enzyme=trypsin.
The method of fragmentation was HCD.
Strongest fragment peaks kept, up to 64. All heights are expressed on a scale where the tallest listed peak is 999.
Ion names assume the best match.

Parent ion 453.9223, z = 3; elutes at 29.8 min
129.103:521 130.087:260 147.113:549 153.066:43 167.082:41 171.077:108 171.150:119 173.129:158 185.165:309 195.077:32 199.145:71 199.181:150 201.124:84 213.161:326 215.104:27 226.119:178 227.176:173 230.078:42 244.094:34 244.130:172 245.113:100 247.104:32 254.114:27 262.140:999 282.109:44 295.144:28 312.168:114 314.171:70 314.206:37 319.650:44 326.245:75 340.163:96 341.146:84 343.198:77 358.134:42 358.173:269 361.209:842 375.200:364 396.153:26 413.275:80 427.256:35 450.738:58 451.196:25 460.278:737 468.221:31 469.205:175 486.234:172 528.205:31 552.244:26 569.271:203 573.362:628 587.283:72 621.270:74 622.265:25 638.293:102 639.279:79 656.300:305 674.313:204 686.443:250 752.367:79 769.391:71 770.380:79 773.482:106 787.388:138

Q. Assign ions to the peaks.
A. y1 +K 147.113, y2 +D 262.140, y3 +V 361.209, y4 +V 460.278, y5 +L 573.362, y6 +L 686.443, y7 +S 773.482, b4 358.173, b5 +Q 486.234, b6 +T 587.283, b7 +S 674.313, y1-H2O 129.103, y1-NH3 130.087, y2-H2O 244.130, y2-NH3 245.113, y3-H2O 343.198, b3-NH3 226.119, b4-H2O 340.163, b4-NH3 341.146, b4-NH3^2+ 171.077, b5-H2O 468.221, b5-NH3 469.205, b6-H2O 569.271, b7-H2O 656.300, b8-H2O 769.391, internal VV-CO 171.150, internal SL-CO 173.129, internal LV-CO 185.165, internal VV 199.145, internal LL-CO 199.181, internal SL 201.124, internal LV 213.161, internal VD 215.104, internal LL 227.176, internal GGD 230.078, internal DQ 244.094, internal VVD 314.171, internal SLL 314.206, internal LLV 326.245, internal GGDQ 358.134, internal SLLV 413.275, internal LVVD 427.256

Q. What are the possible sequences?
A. KGGDQTSLLVVDK
Conf.: 0.99
Other candidates: none found

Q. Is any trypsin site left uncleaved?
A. Yes; the enzyme missed 1, after K1.

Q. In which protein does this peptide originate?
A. Na(+)/H(+) exchange regulatory cofactor NHE-RF3 (PDZK1, Q5T2W1), residues 310 to 322; number of other genes with the same peptide: 1.